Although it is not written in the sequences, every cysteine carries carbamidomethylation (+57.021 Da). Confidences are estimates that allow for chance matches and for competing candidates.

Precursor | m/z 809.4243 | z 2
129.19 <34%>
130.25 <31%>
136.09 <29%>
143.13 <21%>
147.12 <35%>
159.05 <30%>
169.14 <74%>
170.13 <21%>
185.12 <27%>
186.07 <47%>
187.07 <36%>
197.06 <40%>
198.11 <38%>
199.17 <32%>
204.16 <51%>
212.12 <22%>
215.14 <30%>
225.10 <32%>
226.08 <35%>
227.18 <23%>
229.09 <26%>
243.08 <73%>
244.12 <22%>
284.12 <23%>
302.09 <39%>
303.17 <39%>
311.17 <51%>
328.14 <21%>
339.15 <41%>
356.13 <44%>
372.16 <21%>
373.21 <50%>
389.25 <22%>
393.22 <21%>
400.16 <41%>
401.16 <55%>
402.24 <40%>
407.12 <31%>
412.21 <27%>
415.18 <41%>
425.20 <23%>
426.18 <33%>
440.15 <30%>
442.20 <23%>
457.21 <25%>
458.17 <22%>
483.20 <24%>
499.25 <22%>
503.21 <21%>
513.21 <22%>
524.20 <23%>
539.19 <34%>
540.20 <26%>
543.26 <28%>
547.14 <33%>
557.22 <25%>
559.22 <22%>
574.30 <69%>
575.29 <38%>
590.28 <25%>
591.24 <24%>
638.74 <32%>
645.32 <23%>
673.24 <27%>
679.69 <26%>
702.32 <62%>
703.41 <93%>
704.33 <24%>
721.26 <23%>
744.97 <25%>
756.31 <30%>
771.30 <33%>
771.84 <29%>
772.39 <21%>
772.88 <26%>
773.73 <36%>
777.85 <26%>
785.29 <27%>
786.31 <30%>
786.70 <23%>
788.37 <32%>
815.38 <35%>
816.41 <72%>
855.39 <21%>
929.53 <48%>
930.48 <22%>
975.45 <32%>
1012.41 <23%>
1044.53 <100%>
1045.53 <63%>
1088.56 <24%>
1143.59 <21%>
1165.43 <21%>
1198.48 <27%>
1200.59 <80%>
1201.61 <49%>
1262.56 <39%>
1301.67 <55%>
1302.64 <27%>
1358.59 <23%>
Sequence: QNISSICIGGWVVGK 99%
Calculated mass: 1616.8345 Da
Precursor mass error: -0.3 ppm
Cleavages seen: 11 of 14
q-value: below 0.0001
Precursor neutral mass: 1616.834 Da
Stretches of unproven order: Q1-N2, G10-W11
Assigned peaks: b2+ (243.08), y7+ (702.32), y2+ (204.16), y2-H2O+ (186.07), b3+ (356.13), a4+ (415.18), b3-NH3+ (339.15), y4+ (402.24), y12+ (1262.56), y3+ (303.17), y1+ (147.12), b2-NH3+ (226.08), y8+ (815.38), b4-NH3+ (426.18), y9+ (975.45), b2-H2O+ (225.10), a2+ (215.14), immonium W (159.05), b11-H2O+ (1198.48), b7-H2O+ (785.29), y10+ (1088.56), b4-H2O+ (425.20), y6+ (645.32), b10-H2O+ (1012.41), b5-NH3+ (513.21), a3+ (328.14)

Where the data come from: The specimen is from Trichodesmium erythraeum IMS101. Sample details: strain: IMS101. Protein cleavage by trypsin. Instrument | Orbitrap Fusion. Fragment masses are of low resolution, good to about 0.5 m/z.